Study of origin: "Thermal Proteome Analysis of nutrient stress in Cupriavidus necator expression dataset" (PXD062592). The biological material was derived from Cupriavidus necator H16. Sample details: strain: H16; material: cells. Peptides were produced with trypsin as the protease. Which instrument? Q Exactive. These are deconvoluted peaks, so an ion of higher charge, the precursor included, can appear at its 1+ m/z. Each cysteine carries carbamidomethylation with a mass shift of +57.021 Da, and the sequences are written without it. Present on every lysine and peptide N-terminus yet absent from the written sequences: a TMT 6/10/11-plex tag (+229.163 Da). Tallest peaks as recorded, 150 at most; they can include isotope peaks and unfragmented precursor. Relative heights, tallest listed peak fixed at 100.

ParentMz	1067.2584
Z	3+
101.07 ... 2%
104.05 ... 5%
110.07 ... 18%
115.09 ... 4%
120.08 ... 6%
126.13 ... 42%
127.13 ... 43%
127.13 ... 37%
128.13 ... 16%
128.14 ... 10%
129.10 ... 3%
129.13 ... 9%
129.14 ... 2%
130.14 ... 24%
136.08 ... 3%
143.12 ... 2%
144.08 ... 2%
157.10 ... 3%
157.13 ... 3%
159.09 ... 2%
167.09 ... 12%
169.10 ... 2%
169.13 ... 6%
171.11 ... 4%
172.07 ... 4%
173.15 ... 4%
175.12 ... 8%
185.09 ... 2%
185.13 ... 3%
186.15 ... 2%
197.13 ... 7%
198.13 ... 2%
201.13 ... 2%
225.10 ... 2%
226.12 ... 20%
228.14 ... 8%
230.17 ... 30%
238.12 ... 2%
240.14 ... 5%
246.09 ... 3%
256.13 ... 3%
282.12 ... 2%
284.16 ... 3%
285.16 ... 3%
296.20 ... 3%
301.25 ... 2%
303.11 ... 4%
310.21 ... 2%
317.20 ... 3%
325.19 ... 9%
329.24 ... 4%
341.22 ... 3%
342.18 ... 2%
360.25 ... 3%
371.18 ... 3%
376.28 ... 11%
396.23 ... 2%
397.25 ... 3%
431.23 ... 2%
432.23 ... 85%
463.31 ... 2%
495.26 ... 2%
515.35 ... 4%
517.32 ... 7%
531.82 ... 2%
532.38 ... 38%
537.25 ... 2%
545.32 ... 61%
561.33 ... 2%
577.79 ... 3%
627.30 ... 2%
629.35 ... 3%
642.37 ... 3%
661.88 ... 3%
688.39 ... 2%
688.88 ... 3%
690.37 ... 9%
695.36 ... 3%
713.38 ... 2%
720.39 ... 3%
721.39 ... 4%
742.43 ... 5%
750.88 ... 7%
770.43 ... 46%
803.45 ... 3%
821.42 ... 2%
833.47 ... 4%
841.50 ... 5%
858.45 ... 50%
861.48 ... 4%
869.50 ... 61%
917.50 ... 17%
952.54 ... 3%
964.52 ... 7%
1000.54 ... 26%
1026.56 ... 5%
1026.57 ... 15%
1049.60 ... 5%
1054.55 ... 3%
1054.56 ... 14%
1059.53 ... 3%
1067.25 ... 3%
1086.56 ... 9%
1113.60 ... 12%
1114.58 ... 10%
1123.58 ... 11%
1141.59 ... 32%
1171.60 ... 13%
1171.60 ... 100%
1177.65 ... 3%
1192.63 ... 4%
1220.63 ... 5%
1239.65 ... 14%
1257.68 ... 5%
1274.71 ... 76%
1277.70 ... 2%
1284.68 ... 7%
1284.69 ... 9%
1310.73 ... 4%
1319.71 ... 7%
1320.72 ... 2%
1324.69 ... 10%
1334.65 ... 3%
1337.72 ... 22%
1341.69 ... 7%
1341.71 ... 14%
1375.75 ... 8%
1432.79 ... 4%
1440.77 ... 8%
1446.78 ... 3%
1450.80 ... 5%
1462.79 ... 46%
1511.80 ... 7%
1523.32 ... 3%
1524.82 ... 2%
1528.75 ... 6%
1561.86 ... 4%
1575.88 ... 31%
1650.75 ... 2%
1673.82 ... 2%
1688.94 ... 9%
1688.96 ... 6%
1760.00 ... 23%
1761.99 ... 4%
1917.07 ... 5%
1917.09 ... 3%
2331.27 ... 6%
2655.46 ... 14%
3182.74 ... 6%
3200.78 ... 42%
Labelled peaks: 376.28 [y(1)+ +K], 532.38 [y(2)+ +R], 1049.60 [y(7)+], 1177.65 [y(8)+ +Q], 1274.71 [y(9)+ +P], 1375.75 [y(10)+ +T], 688.39 [y(10)++], 1462.79 [y(11)+ +S], 1575.88 [y(12)+ +I], 1688.96 [y(13)+ +I], 1760.00 [y(14)+ +A], 2331.27 [y(20)+], 2655.46 [y(23)+ +PQV], 317.20 [b(1)+ +S], 432.23 [b(2)+ +D], 545.32 [b(3)+ +I], 642.37 [b(4)+ +P], 770.43 [b(5)+ +Q], 869.50 [b(6)+ +V], 1000.54 [b(7)+ +M], 1114.58 [b(8)+ +N], 1171.60 [b(9)+ +G], 1284.68 [b(10)+ +L], 1341.71 [b(11)+ +G], 1440.77 [b(12)+ +V], 1511.80 [b(13)+ +A], 515.35 [y(2)-NH3+], 861.48 [y(5)-H2O+], 1257.68 [y(9)-NH3+], 629.35 [y(9)-NH3++], 1319.71 [y(23)-NH3++], 1324.69 [b(11)-NH3+], 517.32 [a(3)+], 742.43 [a(5)+], 841.50 [a(6)+], 1067.25 [p+++], 129.10 [internal GV-CO], 143.12 [internal GL-CO], 144.08 [internal NG-CO], 157.10 [internal GV], 157.13 [internal AI-CO], 171.11 [internal GL], 172.07 [internal NG], 185.13 [internal AI], 198.13 [internal PQ-CO], 201.13 [internal IS], 226.12 [internal PQ], 228.14 [internal QV], 246.09 [internal MN], 285.16 [internal NGL], 303.11 [internal MNG], 325.19 [internal PQV], 341.22 [internal LGVA], 342.18 [internal NGLG], 396.23 [internal PQGL], 627.30 [internal PQVMNG], 101.07 [immonium Q], 104.05 [immonium M], 230.17 [cleaved tag], 126.13 [reporter], 127.13 [reporter], 127.13 [reporter], 128.13 [reporter], 128.14 [reporter], 129.13 [reporter], 129.14 [reporter], 130.14 [reporter], 688.88 [y(10)++ isotope]
Rank 1: SDIPQVMNGLGVAIISTPQGLMTDRK (confident)
Modified residues: only the fixed ones; Molecular formula: C133[13C]8H241N35[15N]2O42S2; Matched intensity: 61%; Observed mass: 3198.753 Da